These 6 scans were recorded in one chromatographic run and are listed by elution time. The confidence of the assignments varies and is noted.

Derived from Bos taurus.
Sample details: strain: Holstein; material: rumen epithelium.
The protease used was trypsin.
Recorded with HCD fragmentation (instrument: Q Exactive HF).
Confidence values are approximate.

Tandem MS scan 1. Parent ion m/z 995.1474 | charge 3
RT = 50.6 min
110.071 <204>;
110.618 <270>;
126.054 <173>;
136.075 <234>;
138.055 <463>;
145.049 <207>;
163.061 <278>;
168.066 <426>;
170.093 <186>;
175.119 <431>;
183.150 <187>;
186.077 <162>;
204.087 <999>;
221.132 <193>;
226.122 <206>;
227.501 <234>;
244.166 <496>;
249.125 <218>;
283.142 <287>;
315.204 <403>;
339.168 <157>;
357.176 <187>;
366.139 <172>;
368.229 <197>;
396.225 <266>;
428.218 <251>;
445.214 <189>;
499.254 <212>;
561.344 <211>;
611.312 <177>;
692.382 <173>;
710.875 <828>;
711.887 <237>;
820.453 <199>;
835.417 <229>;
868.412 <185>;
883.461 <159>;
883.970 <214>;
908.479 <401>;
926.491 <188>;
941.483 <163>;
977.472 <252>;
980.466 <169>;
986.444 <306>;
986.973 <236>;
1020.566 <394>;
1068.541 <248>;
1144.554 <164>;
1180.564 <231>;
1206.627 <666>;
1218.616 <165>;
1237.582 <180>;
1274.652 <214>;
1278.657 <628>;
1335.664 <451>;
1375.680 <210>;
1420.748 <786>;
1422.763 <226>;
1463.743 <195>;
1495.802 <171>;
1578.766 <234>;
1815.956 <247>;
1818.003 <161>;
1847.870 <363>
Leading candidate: KLEEMGFMDVGPENQPLSLQETYEAK
Assignment confidence: 60%
Other contenders: none close
Identified fragments:
110.071 <204> (unknown);
110.618 <270> (unknown);
126.054 <173> (unknown);
136.075 <234> (imm. Y);
138.055 <463> (unknown);
145.049 <207> (unknown);
163.061 <278> (unknown);
168.066 <426> (unknown);
170.093 <186> (unknown);
175.119 <431> (unknown);
183.150 <187> (unknown);
186.077 <162> (unknown);
204.087 <999> (unknown);
221.132 <193> (unknown);
226.122 <206> (unknown);
227.501 <234> (unknown);
244.166 <496> (unknown);
249.125 <218> (unknown);
283.142 <287> (unknown);
315.204 <403> (unknown);
339.168 <157> (unknown);
357.176 <187> (unknown);
366.139 <172> (unknown);
368.229 <197> (unknown);
396.225 <266> (unknown);
428.218 <251> (unknown);
445.214 <189> (unknown);
499.254 <212> (unknown);
561.344 <211> (unknown);
611.312 <177> (y5);
692.382 <173> (unknown);
710.875 <828> (unknown);
711.887 <237> (unknown);
820.453 <199> (unknown);
835.417 <229> (b7);
868.412 <185> (y7);
883.461 <159> (unknown);
883.970 <214> (unknown);
908.479 <401> (unknown);
926.491 <188> (unknown);
941.483 <163> (unknown);
977.472 <252> (unknown);
980.466 <169> (unknown);
986.444 <306> (unknown);
986.973 <236> (unknown);
1020.566 <394> (unknown);
1068.541 <248> (y9);
1144.554 <164> (unknown);
1180.564 <231> (b10);
1206.627 <666> (unknown);
1218.616 <165> (unknown);
1237.582 <180> (b11);
1274.652 <214> (unknown);
1278.657 <628> (y11);
1335.664 <451> (unknown);
1375.680 <210> (unknown);
1420.748 <786> (unknown);
1422.763 <226> (unknown);
1463.743 <195> (unknown);
1495.802 <171> (unknown);
1578.766 <234> (unknown);
1815.956 <247> (unknown);
1818.003 <161> (unknown);
1847.870 <363> (unknown)
Probable co-eluting peptide: FTYDQEGESLQMFVAPK/2 at m/z 995.46, with b2 at 249.125 | y5 at 561.344 | y7 at 820.453 | y9 at 1020.566 | y13 at 1463.743 | y14 at 1578.766

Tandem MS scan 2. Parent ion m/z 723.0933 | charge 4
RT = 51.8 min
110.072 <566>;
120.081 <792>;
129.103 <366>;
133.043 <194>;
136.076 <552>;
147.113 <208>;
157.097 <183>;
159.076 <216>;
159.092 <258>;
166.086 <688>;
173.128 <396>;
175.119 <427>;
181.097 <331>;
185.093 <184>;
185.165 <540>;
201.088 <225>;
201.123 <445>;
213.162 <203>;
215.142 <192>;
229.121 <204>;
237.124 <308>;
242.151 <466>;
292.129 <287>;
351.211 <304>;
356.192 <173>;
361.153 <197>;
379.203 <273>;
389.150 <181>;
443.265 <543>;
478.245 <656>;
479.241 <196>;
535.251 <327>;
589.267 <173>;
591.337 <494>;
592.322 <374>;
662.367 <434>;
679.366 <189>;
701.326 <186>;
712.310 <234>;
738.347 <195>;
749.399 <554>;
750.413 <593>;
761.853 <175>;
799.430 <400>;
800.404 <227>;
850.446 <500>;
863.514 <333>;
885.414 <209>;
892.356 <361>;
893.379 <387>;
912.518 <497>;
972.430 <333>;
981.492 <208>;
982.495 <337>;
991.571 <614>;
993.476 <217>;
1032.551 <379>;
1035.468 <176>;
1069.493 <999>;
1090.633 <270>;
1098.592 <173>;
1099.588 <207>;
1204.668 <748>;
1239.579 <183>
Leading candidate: VLQEDRDHWDEVKEEMTSALATMR
Assignment confidence: 99%
Other contenders: none close
Identified fragments:
110.072 <566> (imm. H);
120.081 <792> (unknown);
129.103 <366> (unknown);
133.043 <194> (unknown);
136.076 <552> (unknown);
147.113 <208> (unknown);
157.097 <183> (unknown);
159.076 <216> (unknown);
159.092 <258> (imm. W);
166.086 <688> (unknown);
173.128 <396> (unknown);
175.119 <427> (y1);
181.097 <331> (unknown);
185.093 <184> (unknown);
185.165 <540> (a2);
201.088 <225> (unknown);
201.123 <445> (unknown);
213.162 <203> (b2);
215.142 <192> (unknown);
229.121 <204> (unknown);
237.124 <308> (unknown);
242.151 <466> (unknown);
292.129 <287> (unknown);
351.211 <304> (unknown);
356.192 <173> (unknown);
361.153 <197> (unknown);
379.203 <273> (unknown);
389.150 <181> (unknown);
443.265 <543> (unknown);
478.245 <656> (y4);
479.241 <196> (unknown);
535.251 <327> (unknown);
589.267 <173> (unknown);
591.337 <494> (y5);
592.322 <374> (unknown);
662.367 <434> (y6);
679.366 <189> (unknown);
701.326 <186> (unknown);
712.310 <234> (b11++);
738.347 <195> (unknown);
749.399 <554> (y7);
750.413 <593> (unknown);
761.853 <175> (b12++);
799.430 <400> (unknown);
800.404 <227> (unknown);
850.446 <500> (y8);
863.514 <333> (unknown);
885.414 <209> (unknown);
892.356 <361> (unknown);
893.379 <387> (unknown);
912.518 <497> (unknown);
972.430 <333> (unknown);
981.492 <208> (y9);
982.495 <337> (unknown);
991.571 <614> (unknown);
993.476 <217> (b8);
1032.551 <379> (unknown);
1035.468 <176> (unknown);
1069.493 <999> (unknown);
1090.633 <270> (unknown);
1098.592 <173> (unknown);
1099.588 <207> (unknown);
1204.668 <748> (unknown);
1239.579 <183> (y11)
Probable co-eluting peptide: LQNVQIALDYLR/2 at m/z 723.41, with b2 at 242.151 | b3 at 356.192 | y6 at 750.413 | y9 at 1090.633 | y10 at 1204.668

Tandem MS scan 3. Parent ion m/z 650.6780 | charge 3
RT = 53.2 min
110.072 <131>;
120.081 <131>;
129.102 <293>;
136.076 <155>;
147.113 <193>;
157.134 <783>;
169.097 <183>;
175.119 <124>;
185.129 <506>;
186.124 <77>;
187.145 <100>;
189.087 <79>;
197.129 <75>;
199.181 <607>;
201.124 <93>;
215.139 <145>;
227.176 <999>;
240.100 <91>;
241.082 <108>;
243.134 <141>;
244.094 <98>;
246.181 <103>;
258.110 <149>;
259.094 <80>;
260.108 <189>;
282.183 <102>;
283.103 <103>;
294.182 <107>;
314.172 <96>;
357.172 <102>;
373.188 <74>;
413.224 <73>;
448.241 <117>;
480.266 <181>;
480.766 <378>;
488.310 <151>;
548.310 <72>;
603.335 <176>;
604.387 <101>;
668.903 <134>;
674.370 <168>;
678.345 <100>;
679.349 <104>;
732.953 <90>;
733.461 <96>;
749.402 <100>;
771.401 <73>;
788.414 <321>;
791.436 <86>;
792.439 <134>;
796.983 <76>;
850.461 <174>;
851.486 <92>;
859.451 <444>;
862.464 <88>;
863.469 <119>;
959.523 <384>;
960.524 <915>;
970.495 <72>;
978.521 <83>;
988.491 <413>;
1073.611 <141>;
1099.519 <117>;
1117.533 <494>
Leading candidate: STSVIEQGGIQTVDQLFK
Assignment confidence: 90%
Other contenders: none close
Identified fragments:
110.072 <131> (unknown);
120.081 <131> (imm. F);
129.102 <293> (y1-H2O);
136.076 <155> (unknown);
147.113 <193> (y1);
157.134 <783> (unknown);
169.097 <183> (unknown);
175.119 <124> (unknown);
185.129 <506> (unknown);
186.124 <77> (unknown);
187.145 <100> (unknown);
189.087 <79> (b2);
197.129 <75> (unknown);
199.181 <607> (unknown);
201.124 <93> (unknown);
215.139 <145> (unknown);
227.176 <999> (unknown);
240.100 <91> (unknown);
241.082 <108> (unknown);
243.134 <141> (unknown);
244.094 <98> (unknown);
246.181 <103> (unknown);
258.110 <149> (b3-H2O);
259.094 <80> (unknown);
260.108 <189> (unknown);
282.183 <102> (unknown);
283.103 <103> (unknown);
294.182 <107> (y2);
314.172 <96> (unknown);
357.172 <102> (b4-H2O);
373.188 <74> (unknown);
413.224 <73> (unknown);
448.241 <117> (unknown);
480.266 <181> (unknown);
480.766 <378> (y8-H2O++);
488.310 <151> (unknown);
548.310 <72> (unknown);
603.335 <176> (y11++);
604.387 <101> (unknown);
668.903 <134> (unknown);
674.370 <168> (unknown);
678.345 <100> (unknown);
679.349 <104> (unknown);
732.953 <90> (unknown);
733.461 <96> (unknown);
749.402 <100> (unknown);
771.401 <73> (unknown);
788.414 <321> (y14++);
791.436 <86> (unknown);
792.439 <134> (unknown);
796.983 <76> (unknown);
850.461 <174> (y7);
851.486 <92> (unknown);
859.451 <444> (unknown);
862.464 <88> (unknown);
863.469 <119> (unknown);
959.523 <384> (unknown);
960.524 <915> (y8-H2O);
970.495 <72> (unknown);
978.521 <83> (y8);
988.491 <413> (unknown);
1073.611 <141> (y9-H2O);
1099.519 <117> (unknown);
1117.533 <494> (unknown)
Probable co-eluting peptide: ILIPALMVTAEK/2 at m/z 649.89, with b2 at 227.176 | y4 at 448.241 | y6 at 678.345 | y7 at 791.436 | y8 at 862.464 | y9 at 959.523

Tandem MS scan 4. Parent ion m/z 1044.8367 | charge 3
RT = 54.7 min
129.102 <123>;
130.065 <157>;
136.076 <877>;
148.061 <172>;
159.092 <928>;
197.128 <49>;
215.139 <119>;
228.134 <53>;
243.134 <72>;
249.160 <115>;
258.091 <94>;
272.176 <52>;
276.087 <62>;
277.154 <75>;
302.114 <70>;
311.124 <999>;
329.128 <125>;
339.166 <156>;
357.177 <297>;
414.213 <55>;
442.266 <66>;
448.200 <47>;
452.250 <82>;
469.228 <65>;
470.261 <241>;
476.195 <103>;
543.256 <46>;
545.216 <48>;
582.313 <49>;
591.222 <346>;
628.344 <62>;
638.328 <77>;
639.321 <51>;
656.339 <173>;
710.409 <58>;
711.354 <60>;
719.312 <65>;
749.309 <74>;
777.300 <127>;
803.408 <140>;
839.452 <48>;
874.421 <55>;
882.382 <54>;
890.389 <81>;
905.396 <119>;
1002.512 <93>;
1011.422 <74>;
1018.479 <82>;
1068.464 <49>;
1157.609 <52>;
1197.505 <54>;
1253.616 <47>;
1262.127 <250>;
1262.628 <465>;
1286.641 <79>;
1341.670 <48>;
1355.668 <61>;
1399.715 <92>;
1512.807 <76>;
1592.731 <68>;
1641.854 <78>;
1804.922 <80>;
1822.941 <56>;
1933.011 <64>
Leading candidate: EINLWFKPEELIEYKPC[Carbamidomethyl]AFDWIYE
Assignment confidence: 99%
Other contenders: none close
Identified fragments:
129.102 <123> (unknown);
130.065 <157> (unknown);
136.076 <877> (imm. Y);
148.061 <172> (y1);
159.092 <928> (imm. W);
197.128 <49> (unknown);
215.139 <119> (a2);
228.134 <53> (int IN);
243.134 <72> (b2);
249.160 <115> (int IY-CO);
258.091 <94> (int PC[Carbamidomethyl]);
272.176 <52> (unknown);
276.087 <62> (unknown);
277.154 <75> (int IY);
302.114 <70> (int DW);
311.124 <999> (y2);
329.128 <125> (int PC[Carbamidomethyl]A);
339.166 <156> (b3-H2O);
357.177 <297> (b3);
414.213 <55> (int NLW);
442.266 <66> (a4);
448.200 <47> (unknown);
452.250 <82> (b4-H2O);
469.228 <65> (int PEEL);
470.261 <241> (b4);
476.195 <103> (int PC[Carbamidomethyl]AF);
543.256 <46> (unknown);
545.216 <48> (unknown);
582.313 <49> (int PEELI);
591.222 <346> (int PC[Carbamidomethyl]AFD);
628.344 <62> (a5);
638.328 <77> (b5-H2O);
639.321 <51> (unknown);
656.339 <173> (b5);
710.409 <58> (unknown);
711.354 <60> (int PEELIE);
719.312 <65> (unknown);
749.309 <74> (unknown);
777.300 <127> (int PC[Carbamidomethyl]AFDW);
803.408 <140> (b6);
839.452 <48> (unknown);
874.421 <55> (unknown);
882.382 <54> (unknown);
890.389 <81> (unknown);
905.396 <119> (unknown);
1002.512 <93> (unknown);
1011.422 <74> (unknown);
1018.479 <82> (unknown);
1068.464 <49> (unknown);
1157.609 <52> (b9);
1197.505 <54> (unknown);
1253.616 <47> (unknown);
1262.127 <250> (b20++);
1262.628 <465> (b20++ isotope);
1286.641 <79> (b10);
1341.670 <48> (unknown);
1355.668 <61> (unknown);
1399.715 <92> (b11);
1512.807 <76> (b12);
1592.731 <68> (unknown);
1641.854 <78> (b13);
1804.922 <80> (b14);
1822.941 <56> (unknown);
1933.011 <64> (b15)

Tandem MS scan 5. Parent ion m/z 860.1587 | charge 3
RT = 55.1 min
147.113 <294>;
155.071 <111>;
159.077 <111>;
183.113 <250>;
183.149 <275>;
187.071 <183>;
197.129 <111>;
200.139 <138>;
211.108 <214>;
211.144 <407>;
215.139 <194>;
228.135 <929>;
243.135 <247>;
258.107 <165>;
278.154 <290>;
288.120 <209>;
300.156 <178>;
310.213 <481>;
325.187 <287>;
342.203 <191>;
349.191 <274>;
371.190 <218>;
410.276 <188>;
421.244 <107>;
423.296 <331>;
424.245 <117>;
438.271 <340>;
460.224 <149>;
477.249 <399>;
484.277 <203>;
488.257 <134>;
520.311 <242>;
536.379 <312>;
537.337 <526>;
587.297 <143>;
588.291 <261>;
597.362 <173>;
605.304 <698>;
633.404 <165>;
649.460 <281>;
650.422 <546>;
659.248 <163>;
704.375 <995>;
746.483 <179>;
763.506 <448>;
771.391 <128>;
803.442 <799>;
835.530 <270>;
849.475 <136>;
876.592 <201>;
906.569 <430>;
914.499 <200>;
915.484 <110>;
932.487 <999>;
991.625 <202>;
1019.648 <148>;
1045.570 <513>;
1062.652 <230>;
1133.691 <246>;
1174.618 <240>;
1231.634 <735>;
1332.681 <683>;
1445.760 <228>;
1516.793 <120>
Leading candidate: LNPLVLLLDAALTGELEVVQQAMK
Assignment confidence: 99%
Other contenders: none close
Identified fragments:
147.113 <294> (y1);
155.071 <111> (unknown);
159.077 <111> (int TG);
183.113 <250> (unknown);
183.149 <275> (int PL-CO);
187.071 <183> (int DA);
197.129 <111> (int LT-H2O);
200.139 <138> (a2);
211.108 <214> (b2-NH3);
211.144 <407> (int PL);
215.139 <194> (int LT);
228.135 <929> (b2);
243.135 <247> (int EL);
258.107 <165> (int DAA);
278.154 <290> (y2);
288.120 <209> (int TGE);
300.156 <178> (int LDA);
310.213 <481> (int PLV);
325.187 <287> (b3);
342.203 <191> (int LLD);
349.191 <274> (y3);
371.190 <218> (int LDAA);
410.276 <188> (a4);
421.244 <107> (b4-NH3);
423.296 <331> (int PLVL);
424.245 <117> (unknown);
438.271 <340> (b4);
460.224 <149> (y4-NH3);
477.249 <399> (y4);
484.277 <203> (unknown);
488.257 <134> (unknown);
520.311 <242> (b5-NH3);
536.379 <312> (int PLVLL);
537.337 <526> (b5);
587.297 <143> (unknown);
588.291 <261> (unknown);
597.362 <173> (unknown);
605.304 <698> (y5);
633.404 <165> (b6-NH3);
649.460 <281> (int PLVLLL);
650.422 <546> (b6);
659.248 <163> (unknown);
704.375 <995> (y6);
746.483 <179> (b7-NH3);
763.506 <448> (b7);
771.391 <128> (unknown);
803.442 <799> (y7);
835.530 <270> (unknown);
849.475 <136> (unknown);
876.592 <201> (b8);
906.569 <430> (unknown);
914.499 <200> (unknown);
915.484 <110> (unknown);
932.487 <999> (y8);
991.625 <202> (b9);
1019.648 <148> (unknown);
1045.570 <513> (y9);
1062.652 <230> (b10);
1133.691 <246> (b11);
1174.618 <240> (y10);
1231.634 <735> (y11);
1332.681 <683> (y12);
1445.760 <228> (y13);
1516.793 <120> (y14)

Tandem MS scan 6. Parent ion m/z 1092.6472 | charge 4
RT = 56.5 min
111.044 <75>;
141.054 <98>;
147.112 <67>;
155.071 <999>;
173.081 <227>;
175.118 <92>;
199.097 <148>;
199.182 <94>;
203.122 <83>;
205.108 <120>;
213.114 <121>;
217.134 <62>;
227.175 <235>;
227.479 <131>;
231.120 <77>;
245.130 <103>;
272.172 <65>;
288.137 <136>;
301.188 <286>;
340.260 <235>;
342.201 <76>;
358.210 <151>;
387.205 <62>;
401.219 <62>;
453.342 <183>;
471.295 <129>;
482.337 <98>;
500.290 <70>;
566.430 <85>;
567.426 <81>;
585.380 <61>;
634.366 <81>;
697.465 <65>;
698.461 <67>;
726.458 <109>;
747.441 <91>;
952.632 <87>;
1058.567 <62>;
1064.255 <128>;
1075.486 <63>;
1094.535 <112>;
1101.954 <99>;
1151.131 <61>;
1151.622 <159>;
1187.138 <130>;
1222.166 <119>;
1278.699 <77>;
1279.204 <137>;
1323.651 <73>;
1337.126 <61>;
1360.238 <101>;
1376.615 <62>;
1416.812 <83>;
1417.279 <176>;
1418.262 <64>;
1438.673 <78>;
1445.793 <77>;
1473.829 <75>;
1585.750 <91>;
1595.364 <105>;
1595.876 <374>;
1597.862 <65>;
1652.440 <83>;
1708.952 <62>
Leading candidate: MVGVLLLLLLLPFLLYIAAPQIRKMLSSGVC[Carbamidomethyl]TSTIQLPGK
Assignment confidence: 90%
Other contenders: none close
Identified fragments:
111.044 <75> (unknown);
141.054 <98> (unknown);
147.112 <67> (y1);
155.071 <999> (unknown);
173.081 <227> (unknown);
175.118 <92> (unknown);
199.097 <148> (unknown);
199.182 <94> (unknown);
203.122 <83> (a2);
205.108 <120> (unknown);
213.114 <121> (unknown);
217.134 <62> (unknown);
227.175 <235> (unknown);
227.479 <131> (unknown);
231.120 <77> (b2);
245.130 <103> (unknown);
272.172 <65> (unknown);
288.137 <136> (b3);
301.188 <286> (y3);
340.260 <235> (unknown);
342.201 <76> (unknown);
358.210 <151> (unknown);
387.205 <62> (b4);
401.219 <62> (unknown);
453.342 <183> (unknown);
471.295 <129> (unknown);
482.337 <98> (unknown);
500.290 <70> (b5);
566.430 <85> (unknown);
567.426 <81> (unknown);
585.380 <61> (unknown);
634.366 <81> (unknown);
697.465 <65> (unknown);
698.461 <67> (a7);
726.458 <109> (b7);
747.441 <91> (unknown);
952.632 <87> (b9);
1058.567 <62> (unknown);
1064.255 <128> (unknown);
1075.486 <63> (unknown);
1094.535 <112> (unknown);
1101.954 <99> (unknown);
1151.131 <61> (y21++);
1151.622 <159> (unknown);
1187.138 <130> (unknown);
1222.166 <119> (y23++);
1278.699 <77> (y24++);
1279.204 <137> (y24++ isotope);
1323.651 <73> (unknown);
1337.126 <61> (unknown);
1360.238 <101> (y25++);
1376.615 <62> (unknown);
1416.812 <83> (unknown);
1417.279 <176> (unknown);
1418.262 <64> (unknown);
1438.673 <78> (unknown);
1445.793 <77> (unknown);
1473.829 <75> (unknown);
1585.750 <91> (unknown);
1595.364 <105> (y29++);
1595.876 <374> (y29++ isotope);
1597.862 <65> (unknown);
1652.440 <83> (unknown);
1708.952 <62> (unknown)